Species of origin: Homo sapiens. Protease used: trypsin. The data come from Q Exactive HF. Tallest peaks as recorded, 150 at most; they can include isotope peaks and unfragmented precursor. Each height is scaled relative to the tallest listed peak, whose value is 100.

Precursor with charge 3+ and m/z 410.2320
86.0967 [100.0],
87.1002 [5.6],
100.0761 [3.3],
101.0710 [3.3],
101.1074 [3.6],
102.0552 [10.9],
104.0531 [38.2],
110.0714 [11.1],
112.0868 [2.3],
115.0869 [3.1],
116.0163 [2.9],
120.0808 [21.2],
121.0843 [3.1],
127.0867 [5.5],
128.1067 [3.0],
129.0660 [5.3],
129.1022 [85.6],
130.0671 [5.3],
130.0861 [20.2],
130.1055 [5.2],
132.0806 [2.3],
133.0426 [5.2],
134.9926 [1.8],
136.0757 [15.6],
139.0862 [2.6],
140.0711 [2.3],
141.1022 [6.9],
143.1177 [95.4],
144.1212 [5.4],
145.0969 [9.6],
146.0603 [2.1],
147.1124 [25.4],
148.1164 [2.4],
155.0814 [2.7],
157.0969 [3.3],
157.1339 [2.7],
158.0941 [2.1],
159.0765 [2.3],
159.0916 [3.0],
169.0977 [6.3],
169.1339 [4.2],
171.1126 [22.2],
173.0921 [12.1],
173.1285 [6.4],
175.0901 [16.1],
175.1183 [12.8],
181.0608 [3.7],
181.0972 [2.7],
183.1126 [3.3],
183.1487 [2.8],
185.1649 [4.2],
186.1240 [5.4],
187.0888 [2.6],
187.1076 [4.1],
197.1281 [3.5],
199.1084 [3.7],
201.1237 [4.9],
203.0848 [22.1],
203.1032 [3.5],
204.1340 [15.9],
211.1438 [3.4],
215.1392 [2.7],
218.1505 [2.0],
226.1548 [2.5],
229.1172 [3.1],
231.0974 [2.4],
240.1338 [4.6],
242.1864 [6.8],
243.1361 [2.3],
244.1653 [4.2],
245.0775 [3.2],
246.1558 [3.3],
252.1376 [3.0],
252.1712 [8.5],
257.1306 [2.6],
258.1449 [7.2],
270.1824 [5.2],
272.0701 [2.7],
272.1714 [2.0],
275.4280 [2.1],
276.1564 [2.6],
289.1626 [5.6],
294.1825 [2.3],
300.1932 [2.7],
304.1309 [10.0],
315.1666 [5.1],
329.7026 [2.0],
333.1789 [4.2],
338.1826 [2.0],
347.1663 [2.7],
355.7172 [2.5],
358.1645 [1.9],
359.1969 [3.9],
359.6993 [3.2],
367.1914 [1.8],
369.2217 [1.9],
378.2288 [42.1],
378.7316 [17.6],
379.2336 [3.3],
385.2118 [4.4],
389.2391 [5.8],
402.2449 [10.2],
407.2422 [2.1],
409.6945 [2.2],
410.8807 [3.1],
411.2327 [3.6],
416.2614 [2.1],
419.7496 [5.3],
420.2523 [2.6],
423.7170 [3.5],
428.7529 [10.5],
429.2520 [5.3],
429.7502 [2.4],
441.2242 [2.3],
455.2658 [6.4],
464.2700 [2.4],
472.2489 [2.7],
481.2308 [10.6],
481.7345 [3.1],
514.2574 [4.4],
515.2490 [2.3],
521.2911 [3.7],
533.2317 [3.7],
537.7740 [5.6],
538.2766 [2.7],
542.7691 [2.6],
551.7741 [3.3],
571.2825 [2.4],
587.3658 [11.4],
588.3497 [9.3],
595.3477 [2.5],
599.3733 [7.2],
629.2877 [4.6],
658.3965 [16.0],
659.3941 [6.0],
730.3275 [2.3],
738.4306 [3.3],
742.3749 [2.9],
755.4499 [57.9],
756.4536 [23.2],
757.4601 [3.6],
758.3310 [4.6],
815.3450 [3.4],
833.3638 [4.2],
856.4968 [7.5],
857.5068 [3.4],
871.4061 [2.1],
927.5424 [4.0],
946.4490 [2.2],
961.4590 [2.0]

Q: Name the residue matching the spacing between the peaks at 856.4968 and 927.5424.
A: A difference of 71.0456 is observed; it matches alanine (A), residue mass 71.0371.

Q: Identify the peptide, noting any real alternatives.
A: GLMATPAK(cam)LNR
Chance of being right: 0.90

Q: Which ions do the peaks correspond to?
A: 175.1183 y1; 289.1626 y2; 402.2449 y3; 587.3658 y4; 294.1825 y4++; 658.3965 y5; 329.7026 y5++; 755.4499 y6; 378.2288 y6++; 856.4968 y7; 428.7529 y7++; 927.5424 y8; 464.2700 y8++; 171.1126 b2; 158.0941 y1-NH3; 738.4306 y6-NH3; 419.7496 y7-H2O++; 455.2658 y8-H2O++; 143.1177 a2; 141.1022 int. PA-CO; 145.0969 int. AT-CO; 155.0814 int. AT-H2O; 169.0977 int. PA; 173.0921 int. AT; 175.0901 int. MA-CO; 181.0972 int. TP-H2O; 199.1084 int. TP; 203.0848 int. MA; 304.1309 int. MAT; 86.0967 Imm-L/I; 104.0531 Imm-M; 112.0868 Imm-R-NH3; 87.1002 Imm-L/I isotope; 144.1212 a2 isotope; 378.7316 y6++ isotope; 379.2336 y6++ 2nd isotope; 420.2523 y7-H2O++ isotope; 429.2520 y7++ isotope; 429.7502 y7++ 2nd isotope; 659.3941 y5 isotope; 756.4536 y6 isotope; 757.4601 y6 2nd isotope; 857.5068 y7 isotope

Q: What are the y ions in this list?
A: y1, y2, y3, y4, y5, y6, y7 and y8.

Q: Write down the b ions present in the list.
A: b2.